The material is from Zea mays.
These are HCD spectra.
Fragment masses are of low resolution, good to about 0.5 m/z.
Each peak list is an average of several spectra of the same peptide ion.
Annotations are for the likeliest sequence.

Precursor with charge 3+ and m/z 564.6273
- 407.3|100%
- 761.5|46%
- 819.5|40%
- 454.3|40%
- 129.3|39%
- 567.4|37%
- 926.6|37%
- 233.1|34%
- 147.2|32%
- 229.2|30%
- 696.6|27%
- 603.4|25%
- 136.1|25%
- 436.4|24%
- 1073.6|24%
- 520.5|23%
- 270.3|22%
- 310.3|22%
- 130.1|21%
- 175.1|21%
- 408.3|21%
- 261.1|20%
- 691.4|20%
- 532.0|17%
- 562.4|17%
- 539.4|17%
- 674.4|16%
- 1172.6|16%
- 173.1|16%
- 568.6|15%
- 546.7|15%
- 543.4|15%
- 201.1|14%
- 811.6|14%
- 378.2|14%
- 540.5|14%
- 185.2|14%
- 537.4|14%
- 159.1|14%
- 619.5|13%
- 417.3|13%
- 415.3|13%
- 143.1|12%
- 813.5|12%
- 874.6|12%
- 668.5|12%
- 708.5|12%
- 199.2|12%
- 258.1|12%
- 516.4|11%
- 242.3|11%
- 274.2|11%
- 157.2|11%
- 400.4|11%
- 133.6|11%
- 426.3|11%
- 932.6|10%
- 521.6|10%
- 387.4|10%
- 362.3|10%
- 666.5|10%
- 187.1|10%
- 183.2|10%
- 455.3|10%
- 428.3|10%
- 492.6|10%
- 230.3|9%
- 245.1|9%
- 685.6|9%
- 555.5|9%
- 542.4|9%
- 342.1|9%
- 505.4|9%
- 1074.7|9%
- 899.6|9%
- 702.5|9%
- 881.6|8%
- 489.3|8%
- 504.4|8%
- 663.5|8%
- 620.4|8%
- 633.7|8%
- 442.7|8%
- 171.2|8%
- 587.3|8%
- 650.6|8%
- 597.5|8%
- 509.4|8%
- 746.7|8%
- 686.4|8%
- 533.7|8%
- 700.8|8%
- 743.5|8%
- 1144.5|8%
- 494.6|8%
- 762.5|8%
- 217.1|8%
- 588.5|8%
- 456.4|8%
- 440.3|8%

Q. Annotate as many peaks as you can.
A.
| m/z | ion |
|---|---|
| 147.2 | y1 |
| 310.3 | y2 |
| 407.3 | y3 |
| 520.5 | y4 |
| 619.5 | y5 |
| 881.6 | y7 |
| 663.5 | y11++ |
| 270.3 | b2 |
| 454.3 | b4 |
| 567.4 | b5 |
| 811.6 | b7 |
| 926.6 | b8 |
| 1073.6 | b9 |
| 537.4 | b9++ |
| 1172.6 | b10 |
| 436.4 | b4-H2O |
| 242.3 | a2 |
| 668.5 | a6 |
| 129.3 | a1 or y1-H2O |
| 136.1 | Y immonium |
| 408.3 | y3 isotope |
| 455.3 | b4 isotope |
| 521.6 | y4 isotope |
| 568.6 | b5 isotope |
| 1074.7 | b9 isotope |

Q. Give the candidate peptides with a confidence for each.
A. RIPSLEDDM(+15.99)VIPYK
Assignment confidence: 99%

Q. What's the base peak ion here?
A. The ion y3 gives the peak at m/z 407.3; it corresponds to the last 3 residues (PYK), charge 1+.

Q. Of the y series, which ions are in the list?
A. y1, y2, y3, y4, y5, y7 and y11.

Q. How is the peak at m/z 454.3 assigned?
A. You are looking at b4 at m/z 454.3, which corresponds to the first 4 residues (RIPS), charge 1+.